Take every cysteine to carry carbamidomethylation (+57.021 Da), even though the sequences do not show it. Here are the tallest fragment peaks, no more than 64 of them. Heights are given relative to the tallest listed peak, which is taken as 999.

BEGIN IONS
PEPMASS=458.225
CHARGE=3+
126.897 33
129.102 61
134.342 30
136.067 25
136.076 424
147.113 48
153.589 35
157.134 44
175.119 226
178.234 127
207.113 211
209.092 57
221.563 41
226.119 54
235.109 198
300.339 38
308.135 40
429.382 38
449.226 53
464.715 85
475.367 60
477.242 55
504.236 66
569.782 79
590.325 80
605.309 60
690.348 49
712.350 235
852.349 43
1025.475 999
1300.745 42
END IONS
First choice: YAIPTDHERDR - 99%
Modified residues: none; Calculated mass: 1371.6531 Da; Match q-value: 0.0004; Source protein: Organic cation transporter protein-like (LOC113493833, A0A7E5VHD4); Organism: Trichoplusia ni
Peak labels: immonium Y at 136.076, y_1 at 175.119, a_2 at 207.113, b_2 at 235.109, y_7++ at 464.715, y_8-H2O++ at 504.236, y_9++ at 569.782, y_10++ at 605.309, y_5 at 712.350, y_8 at 1025.475

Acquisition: Species listed for the study: Spodoptera frugiperda and Trichoplusia ni. The sample: strain: High Five; material: cells; extract: tryptic peptides, high pH reversed-phase prefractionated; method: MaxQuant Andromeda peak list, HCD FTMS. Proteins were cut into peptides with trypsin. The peak lists were processed by MaxQuant, which moves fragments of known charge to their 1+ m/z.